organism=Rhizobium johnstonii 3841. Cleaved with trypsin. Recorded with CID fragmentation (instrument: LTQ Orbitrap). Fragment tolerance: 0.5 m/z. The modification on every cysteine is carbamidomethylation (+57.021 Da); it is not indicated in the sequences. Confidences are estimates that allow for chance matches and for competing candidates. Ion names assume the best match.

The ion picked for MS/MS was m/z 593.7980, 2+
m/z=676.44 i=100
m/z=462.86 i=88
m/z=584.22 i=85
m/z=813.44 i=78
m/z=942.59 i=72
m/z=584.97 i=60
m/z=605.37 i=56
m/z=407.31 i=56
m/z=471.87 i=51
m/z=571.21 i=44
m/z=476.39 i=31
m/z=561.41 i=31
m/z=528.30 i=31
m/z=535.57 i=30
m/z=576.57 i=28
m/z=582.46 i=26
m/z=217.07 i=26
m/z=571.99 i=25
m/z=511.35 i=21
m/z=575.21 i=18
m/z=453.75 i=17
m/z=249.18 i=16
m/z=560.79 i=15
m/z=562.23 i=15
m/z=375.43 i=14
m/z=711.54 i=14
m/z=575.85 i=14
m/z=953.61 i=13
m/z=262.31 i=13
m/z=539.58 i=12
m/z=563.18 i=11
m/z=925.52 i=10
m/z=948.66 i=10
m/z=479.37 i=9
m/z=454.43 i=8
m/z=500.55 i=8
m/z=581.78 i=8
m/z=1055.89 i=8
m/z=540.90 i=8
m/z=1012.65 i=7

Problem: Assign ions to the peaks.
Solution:
y2: 262.31
y3: 375.43
y4: 476.39
y5: 605.37
y6: 676.44
y7: 813.44
y7(2+): 407.31
y8: 942.59
y8(2+): 471.87
y9(2+): 528.30
b4: 511.35
b5: 582.46
b6: 711.54
b8: 925.52
b9: 1012.65

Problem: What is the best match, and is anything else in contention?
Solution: MIEHAETLSR (confidence 99%)